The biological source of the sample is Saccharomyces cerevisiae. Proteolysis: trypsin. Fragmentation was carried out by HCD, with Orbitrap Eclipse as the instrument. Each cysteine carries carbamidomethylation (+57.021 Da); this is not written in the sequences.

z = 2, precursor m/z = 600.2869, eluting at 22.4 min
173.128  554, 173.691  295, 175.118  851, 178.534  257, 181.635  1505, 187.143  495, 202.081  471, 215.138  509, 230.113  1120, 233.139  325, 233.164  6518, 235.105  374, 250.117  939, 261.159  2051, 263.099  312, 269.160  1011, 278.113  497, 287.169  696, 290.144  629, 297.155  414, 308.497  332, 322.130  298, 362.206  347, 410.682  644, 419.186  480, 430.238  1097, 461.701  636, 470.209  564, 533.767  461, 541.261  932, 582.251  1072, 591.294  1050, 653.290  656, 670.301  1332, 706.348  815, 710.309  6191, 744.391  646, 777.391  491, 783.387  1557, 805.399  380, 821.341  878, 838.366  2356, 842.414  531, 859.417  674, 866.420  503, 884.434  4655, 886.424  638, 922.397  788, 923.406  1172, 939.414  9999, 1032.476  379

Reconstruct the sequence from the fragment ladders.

The precursor's neutral mass is 1198.559 Da, given m/z 600.2869 and charge 2+.

y ladder, starting at 19.018 for water plus a proton, read from the C-terminus:
y1 175.118: +156.100 = R
y2 290.144: +115.026 = D
y3 419.186: +129.042 = E
y4 582.251: +163.065 = Y
y5 653.290: +71.039 = A
y6 710.309: +57.019 = G
y7 838.366: +128.057 = Q
y8 939.414: +101.048 = T
From the last y ion to the whole peptide (MH+): 260.15 = maybe F + L/I; order not shown

b series, read from the N-terminus, beginning at a proton (1.007):
b2 261.159: +260.152 = maybe F + L/I; order not shown
b3 362.206: +101.047 = T

What the steps support is [gap 260.152]TQGAYEDR; they leave the rest open.

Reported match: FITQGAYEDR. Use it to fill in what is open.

FI accounts for the 260.152 gap (calc. 260.152).
The whole peptide comes to 1198.562 Da, against 1198.559 measured.

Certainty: high
Labelled peaks:
175.118,y1
187.143,int(IT-CO)
215.138,int(IT)
230.113,int(TQ)
233.164,a2
235.105,int(AY)
261.159,b2
290.144,y2
362.206,b3
410.682,y7-H2O^2+
419.186,y3
461.701,y8-NH3^2+
470.209,y8^2+
582.251,y4
653.290,y5
710.309,y6
821.341,y7-NH3
838.366,y7
939.414,y8